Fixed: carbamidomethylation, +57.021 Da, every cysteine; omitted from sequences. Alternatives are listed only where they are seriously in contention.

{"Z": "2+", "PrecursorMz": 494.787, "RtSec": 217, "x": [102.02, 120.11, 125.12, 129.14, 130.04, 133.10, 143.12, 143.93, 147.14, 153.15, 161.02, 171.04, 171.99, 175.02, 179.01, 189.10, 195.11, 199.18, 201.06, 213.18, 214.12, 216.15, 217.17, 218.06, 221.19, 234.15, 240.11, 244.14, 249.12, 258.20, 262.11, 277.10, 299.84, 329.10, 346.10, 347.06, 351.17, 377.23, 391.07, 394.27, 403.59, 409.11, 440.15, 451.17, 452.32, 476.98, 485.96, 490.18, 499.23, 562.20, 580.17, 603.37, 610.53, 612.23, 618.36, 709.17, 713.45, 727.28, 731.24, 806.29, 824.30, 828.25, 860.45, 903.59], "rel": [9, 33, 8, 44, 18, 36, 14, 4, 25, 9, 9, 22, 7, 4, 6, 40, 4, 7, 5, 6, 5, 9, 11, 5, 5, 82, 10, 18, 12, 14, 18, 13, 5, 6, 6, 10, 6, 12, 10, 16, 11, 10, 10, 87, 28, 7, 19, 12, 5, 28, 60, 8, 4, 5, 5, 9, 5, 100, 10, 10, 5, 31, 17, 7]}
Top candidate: KEQILTEK
Confidence: good, 90%
Close rivals: none in contention
Chemical formula: C43H77N11O15 | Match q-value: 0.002 | Residues the ladder does not order: T6-E7
Interpreted peaks:
- y1-H2O, 129.14
- y1, 147.14
- b2-H2O, 240.11
- b2, 258.20
- y3, 377.23
- parent-H2O(2+), 485.96
- y4, 490.18
- b4, 499.23
- y5, 603.37
- y7, 860.45

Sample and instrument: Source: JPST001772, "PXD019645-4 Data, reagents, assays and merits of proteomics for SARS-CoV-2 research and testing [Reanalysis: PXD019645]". Protease: trypsin. The experiment used Orbitrap Fusion Lumos as its mass spectrometer. Fragments were measured at unit resolution, so match them within 0.5 m/z.